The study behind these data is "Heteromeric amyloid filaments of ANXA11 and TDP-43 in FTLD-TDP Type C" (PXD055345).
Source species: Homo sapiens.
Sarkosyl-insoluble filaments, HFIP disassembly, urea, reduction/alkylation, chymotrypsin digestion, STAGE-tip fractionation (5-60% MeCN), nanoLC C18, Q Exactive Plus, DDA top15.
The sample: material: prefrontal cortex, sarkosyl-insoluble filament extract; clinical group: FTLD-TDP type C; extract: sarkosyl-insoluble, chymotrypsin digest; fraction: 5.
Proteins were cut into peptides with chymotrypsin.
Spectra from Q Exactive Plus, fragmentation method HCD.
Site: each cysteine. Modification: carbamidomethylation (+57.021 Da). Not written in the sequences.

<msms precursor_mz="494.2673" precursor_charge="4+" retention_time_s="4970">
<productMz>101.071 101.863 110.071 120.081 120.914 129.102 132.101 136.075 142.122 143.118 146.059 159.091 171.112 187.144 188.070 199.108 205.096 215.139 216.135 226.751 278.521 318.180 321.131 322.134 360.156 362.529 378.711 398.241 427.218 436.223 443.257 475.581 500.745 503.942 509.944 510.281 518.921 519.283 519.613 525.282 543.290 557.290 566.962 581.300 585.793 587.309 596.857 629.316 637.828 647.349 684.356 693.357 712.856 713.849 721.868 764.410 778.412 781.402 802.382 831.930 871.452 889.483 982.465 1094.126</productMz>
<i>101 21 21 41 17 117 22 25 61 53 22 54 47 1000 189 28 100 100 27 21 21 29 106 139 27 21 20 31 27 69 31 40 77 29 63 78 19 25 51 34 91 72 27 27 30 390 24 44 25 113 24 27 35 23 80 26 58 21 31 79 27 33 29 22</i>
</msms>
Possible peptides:
- TIPTCRKLDELGSKGLW, highly likely
Modifications: only the fixed ones | Theoretical neutral mass: 1973.0404 Da | Matched intensity: 51% | Bonds covered: 7 of 16 | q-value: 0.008 | Source protein: Claudin-11 (CLDN11, O75508) | Observed mass: 1973.040 Da
Peaks accounted for:
  187.14 a2
  587.31 y15³⁺
  647.35 y6
  215.14 b2
  205.10 y1
  543.29 b9²⁺
  831.93 y14²⁺
  159.09 immonium W
  143.12 int. LG-CO
  171.11 int. LG
  889.48 y8
  318.18 y2
  199.11 int. PT
  216.14 int. SK
  684.36 b12-NH3²⁺
  362.53 b9³⁺
  781.40 y13²⁺